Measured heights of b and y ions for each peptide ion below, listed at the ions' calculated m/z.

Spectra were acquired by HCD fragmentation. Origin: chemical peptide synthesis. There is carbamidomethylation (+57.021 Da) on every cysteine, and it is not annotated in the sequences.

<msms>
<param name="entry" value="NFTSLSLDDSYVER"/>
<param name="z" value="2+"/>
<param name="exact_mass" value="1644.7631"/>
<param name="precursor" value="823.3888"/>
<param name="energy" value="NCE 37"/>
<masses>175.119 262.119 304.162 363.166 403.230 566.293 653.325 768.352 883.379 996.463 1083.495 1196.579 1283.611 1384.659</masses>
<heights>0.533 0.666 0.104 0.142 0.093 0.078 0.963 0.579 0.451 0.349 1.000 0.267 0.454 0.368</heights>
<annotation>"y1" "b2" "y2" "b3" "y3" "y4" "y5" "y6" "y7" "y8" "y9" "y10" "y11" "y12"</annotation>
</msms>

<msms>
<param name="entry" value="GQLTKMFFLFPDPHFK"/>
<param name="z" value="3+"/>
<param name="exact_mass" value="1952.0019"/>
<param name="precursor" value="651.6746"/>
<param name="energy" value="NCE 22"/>
<masses>147.113 186.087 264.650 294.181 299.171 370.690 400.219 444.224 477.249 500.766 528.293 533.791 574.300 607.326 643.320 659.354 740.373 777.402 806.423 827.926 830.421 884.468 887.441 903.955 953.491 1000.525 1066.575 1213.644</masses>
<heights>0.019 0.085 0.008 0.022 0.034 0.400 0.010 0.197 0.046 0.012 0.214 0.180 0.012 0.116 0.033 0.012 1.000 0.012 0.043 0.063 0.030 0.118 0.231 0.019 0.180 0.047 0.362 0.126</heights>
<annotation>"y1" "b2" "y4++" "y2" "b3" "y6++" "b4" "y7++" "b8++" "y8++" "y4" "b9++" "y9++" "b10++" "y5" "b6" "y6" "y12++" "b7" "y13++" "b14++" "y14++" "y7" "b15++" "b8" "y8" "b9" "b10"</annotation>
</msms>

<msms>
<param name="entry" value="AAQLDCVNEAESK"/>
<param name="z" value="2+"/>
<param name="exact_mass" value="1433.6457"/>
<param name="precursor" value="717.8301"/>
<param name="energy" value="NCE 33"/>
<masses>143.081 147.113 234.145 271.140 339.159 363.187 384.224 434.225 468.708 563.267 677.310 758.350 776.378 936.409 1051.436 1164.520</masses>
<heights>0.433 0.203 0.364 0.953 0.055 0.164 0.112 0.341 0.084 0.218 0.639 0.070 0.311 0.471 1.000 0.682</heights>
<annotation>"b2" "y1" "y2" "b3" "y6++" "y3" "b4" "y4" "y8++" "y5" "y6" "b7" "y7" "y8" "y9" "y10"</annotation>
</msms>

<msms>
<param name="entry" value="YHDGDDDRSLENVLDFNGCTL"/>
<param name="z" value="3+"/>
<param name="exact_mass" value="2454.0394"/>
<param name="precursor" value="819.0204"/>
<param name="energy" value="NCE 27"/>
<masses>132.102 233.150 301.130 393.180 416.156 652.263 703.232 709.284 711.313 758.819 815.361 872.874 939.424 946.408 1003.430 1031.940 1111.956 1174.476</masses>
<heights>0.133 0.583 0.360 0.112 0.117 0.036 0.041 0.398 0.052 1.000 0.675 0.965 0.054 0.278 0.365 0.427 0.284 0.049</heights>
<annotation>"y1" "y2" "b2" "y3" "b3" "b11++" "b6" "b12++" "y6" "b13++" "b14++" "b15++" "y8" "b16++" "b17++" "b18++" "b19++" "b10"</annotation>
</msms>

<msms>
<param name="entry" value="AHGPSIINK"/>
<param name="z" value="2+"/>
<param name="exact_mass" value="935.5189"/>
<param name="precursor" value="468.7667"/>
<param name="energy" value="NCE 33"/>
<masses>147.113 209.103 261.156 266.125 282.150 336.208 338.692 374.240 433.248 450.210 487.324 563.294 574.356 671.409 676.378 728.430 790.421 865.489</masses>
<heights>0.181 1.000 0.423 0.219 0.002 0.004 0.002 0.195 0.338 0.051 0.035 0.271 0.021 0.135 0.097 0.512 0.027 0.009</heights>
<annotation>"y1" "b2" "y2" "b3" "b6++" "y6++" "b7++" "y3" "y8++" "b5" "y4" "b6" "y5" "y6" "b7" "y7" "b8" "y8"</annotation>
</msms>